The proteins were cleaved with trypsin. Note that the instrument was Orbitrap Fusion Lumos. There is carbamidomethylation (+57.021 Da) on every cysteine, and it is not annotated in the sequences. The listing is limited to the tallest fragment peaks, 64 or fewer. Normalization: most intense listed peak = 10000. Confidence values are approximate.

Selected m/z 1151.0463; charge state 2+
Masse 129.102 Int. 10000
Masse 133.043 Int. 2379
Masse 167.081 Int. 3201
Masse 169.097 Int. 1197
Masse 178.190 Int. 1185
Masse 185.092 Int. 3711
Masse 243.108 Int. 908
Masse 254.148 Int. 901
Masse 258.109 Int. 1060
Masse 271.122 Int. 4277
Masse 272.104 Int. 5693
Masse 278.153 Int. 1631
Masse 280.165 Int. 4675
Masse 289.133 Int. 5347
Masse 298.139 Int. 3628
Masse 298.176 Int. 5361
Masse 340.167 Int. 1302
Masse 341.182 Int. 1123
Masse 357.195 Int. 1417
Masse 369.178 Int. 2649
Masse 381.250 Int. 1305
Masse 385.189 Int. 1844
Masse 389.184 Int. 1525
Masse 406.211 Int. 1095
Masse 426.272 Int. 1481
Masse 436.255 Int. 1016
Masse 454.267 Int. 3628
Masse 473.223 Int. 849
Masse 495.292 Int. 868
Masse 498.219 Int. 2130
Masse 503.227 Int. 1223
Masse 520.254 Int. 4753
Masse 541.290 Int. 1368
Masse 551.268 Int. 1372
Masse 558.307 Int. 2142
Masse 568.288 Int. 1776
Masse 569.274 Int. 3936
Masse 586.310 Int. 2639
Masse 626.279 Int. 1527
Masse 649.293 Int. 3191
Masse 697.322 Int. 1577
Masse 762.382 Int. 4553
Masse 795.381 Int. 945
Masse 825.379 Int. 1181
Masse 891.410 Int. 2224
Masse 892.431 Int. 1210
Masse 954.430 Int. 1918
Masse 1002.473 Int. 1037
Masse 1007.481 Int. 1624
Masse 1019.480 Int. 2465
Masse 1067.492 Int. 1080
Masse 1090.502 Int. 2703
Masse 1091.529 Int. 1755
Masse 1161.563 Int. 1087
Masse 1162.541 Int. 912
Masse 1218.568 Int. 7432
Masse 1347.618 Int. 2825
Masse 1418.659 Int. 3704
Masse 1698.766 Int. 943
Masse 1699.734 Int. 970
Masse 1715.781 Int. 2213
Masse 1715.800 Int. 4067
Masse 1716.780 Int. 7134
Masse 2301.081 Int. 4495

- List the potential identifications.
  CKPSLPAEAEGAAQELENQMK
Conf.: very high

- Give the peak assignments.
  y1-H2O (129.102); a1 (133.043); internal-PS-H2O (167.081); internal-PA (169.097); internal-PS (185.092); internal-NQ (243.108); internal-QE (258.109); b2-H2O (271.122); b2-NH3 (272.104); y2 (278.153); internal-PSL-H2O (280.165); b2 (289.133); internal-PAE (298.139); internal-PSL (298.176); internal-PAEA (369.178); y3-NH3 (389.184); y3 (406.211); internal-KPSL (426.272); b4 (473.223); internal-PAEAE (498.219); y4-NH3 (503.227); y4 (520.254); a5 (558.307); b5-H2O (568.288); b5-NH3 (569.274); b5 (586.310); y5 (649.293); b14-NH3 2+ (697.322); y6 (762.382); y7 (891.410); y8-NH3 (1002.473); y8 (1019.480); y9 (1090.502); y10 (1161.563); y11 (1218.568); y12 (1347.618); y13 (1418.659); y16-NH3 (1698.766); y16 (1715.800); parent (2301.081)

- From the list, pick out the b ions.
  b2, b4 and b5.

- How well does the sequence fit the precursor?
  Referenced to the computed m/z of 1151.0461, the error is +0.2 ppm.

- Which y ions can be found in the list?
  y2, y3, y4, y5, y6, y7, y8, y9, y10, y11, y12, y13 and y16.